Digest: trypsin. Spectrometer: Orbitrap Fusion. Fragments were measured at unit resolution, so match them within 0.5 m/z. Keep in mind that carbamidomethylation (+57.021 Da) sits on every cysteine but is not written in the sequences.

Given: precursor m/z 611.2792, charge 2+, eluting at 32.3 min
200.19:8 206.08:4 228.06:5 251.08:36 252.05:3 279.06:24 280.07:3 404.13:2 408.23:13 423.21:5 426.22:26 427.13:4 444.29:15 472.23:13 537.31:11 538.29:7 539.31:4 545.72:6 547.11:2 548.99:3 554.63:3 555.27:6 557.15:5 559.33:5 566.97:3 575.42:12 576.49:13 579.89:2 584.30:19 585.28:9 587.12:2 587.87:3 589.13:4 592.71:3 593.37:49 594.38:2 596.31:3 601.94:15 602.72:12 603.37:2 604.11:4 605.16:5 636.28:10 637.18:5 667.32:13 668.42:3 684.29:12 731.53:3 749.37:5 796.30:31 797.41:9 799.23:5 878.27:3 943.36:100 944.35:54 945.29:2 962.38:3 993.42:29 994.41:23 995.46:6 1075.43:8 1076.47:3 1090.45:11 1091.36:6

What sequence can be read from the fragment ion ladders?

The 2+ precursor at m/z 611.2792 corresponds to a neutral mass of 1220.544 Da.

The y-ion series, read from the C-terminus, with a start of 19.018 (water plus a proton):
y? 423.21: +404.19 = a gap, left open
y? 667.32: +244.11 = a gap, perhaps D + E, or F + P, or L/I + M, or M(+15.99) + P
y? 796.30: +128.98 = E
y? 943.36: +147.06 = F
y? 1090.45: +147.09 = F
Step from the final y ion to the whole peptide (MH+): 131.10 = M

b-ion series, N-terminus onward, starting at 1.007 (a proton):
b2 279.06: +278.05 = a gap, perhaps D + Y, or F + M, or M + M(+15.99)
b3 426.22: +147.16 = F
b4 555.27: +129.05 = E
b5 684.29: +129.02 = E
b6 799.23: +114.94 = D
b7 962.38: +163.15 = Y
b8 1075.43: +113.05 = L/I
Interval from the last b ion to the full peptide (MH+ less H2O): 128.11 = K/Q

Assigned peptide MFFEEDYIK, theoretical mass 1220.542 Da. Note that the steps do not separate L from I or K from Q.

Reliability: near certain
Annotated peaks:
251.08,a_2
279.06,b_2
408.23,b_3-H2O
423.21,y_3
426.22,b_3
427.13,b_3 iso1
472.23,y_7++
545.72,y_8++
555.27,b_4
667.32,y_5
668.42,y_5 iso1
684.29,b_5
796.30,y_6
797.41,y_6 iso1
799.23,b_6
943.36,y_7
944.35,y_7 iso1
962.38,b_7
1075.43,b_8
1076.47,b_8 iso1
1090.45,y_8
1091.36,y_8 iso1